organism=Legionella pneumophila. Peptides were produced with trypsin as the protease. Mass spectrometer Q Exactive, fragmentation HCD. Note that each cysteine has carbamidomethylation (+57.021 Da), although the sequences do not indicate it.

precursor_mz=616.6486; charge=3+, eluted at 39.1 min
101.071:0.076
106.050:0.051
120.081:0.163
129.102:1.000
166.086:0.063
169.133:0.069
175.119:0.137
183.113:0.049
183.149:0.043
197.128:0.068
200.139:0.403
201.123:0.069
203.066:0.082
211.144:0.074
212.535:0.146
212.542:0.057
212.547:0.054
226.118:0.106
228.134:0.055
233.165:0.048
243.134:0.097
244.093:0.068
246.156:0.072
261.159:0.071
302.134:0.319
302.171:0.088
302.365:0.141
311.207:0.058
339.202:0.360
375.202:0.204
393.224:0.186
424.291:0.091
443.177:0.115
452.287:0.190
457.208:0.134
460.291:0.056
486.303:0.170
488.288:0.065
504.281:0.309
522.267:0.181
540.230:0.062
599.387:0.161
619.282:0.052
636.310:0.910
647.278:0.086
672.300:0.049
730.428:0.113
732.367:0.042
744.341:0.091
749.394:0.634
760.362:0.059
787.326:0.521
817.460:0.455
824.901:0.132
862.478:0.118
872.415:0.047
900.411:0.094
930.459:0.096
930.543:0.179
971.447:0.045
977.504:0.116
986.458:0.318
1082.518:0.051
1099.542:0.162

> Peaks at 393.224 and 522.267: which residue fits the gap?
Taking the difference yields 129.043, in agreement with glutamate (E), residue mass 129.043.

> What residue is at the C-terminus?
R = arginine.

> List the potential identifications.
AKPPFDSQDIINEFAR
Assignment confidence: near certain

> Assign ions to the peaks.
101.07 is Imm-Q, 120.08 is Imm-F, 175.12 is y1, 183.11 is b2-NH3, 200.14 is b2, 246.16 is y2, 375.20 is y6(2+), 393.22 is y3, 457.21 is int. PPFD, 522.27 is y4, 619.28 is y5-NH3, 636.31 is y5, 672.30 is int. PPFDSQ, 732.37 is y6-NH3, 749.39 is y6, 824.90 is y14(2+), 862.48 is y7, 977.50 is y8, 986.46 is b9, 1082.52 is b10-NH3, 1099.54 is b10

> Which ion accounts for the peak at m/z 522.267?
m/z 522.267 is assigned as y4, that is, the last 4 residues (EFAR), charge 1+.

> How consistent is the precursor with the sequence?
By calculation the m/z is 616.6477, which means an error of +1.4 ppm.

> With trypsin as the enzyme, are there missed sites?
Zero.

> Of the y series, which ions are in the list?
y1, y2, y3, y4, y5, y6, y7, y8 and y14.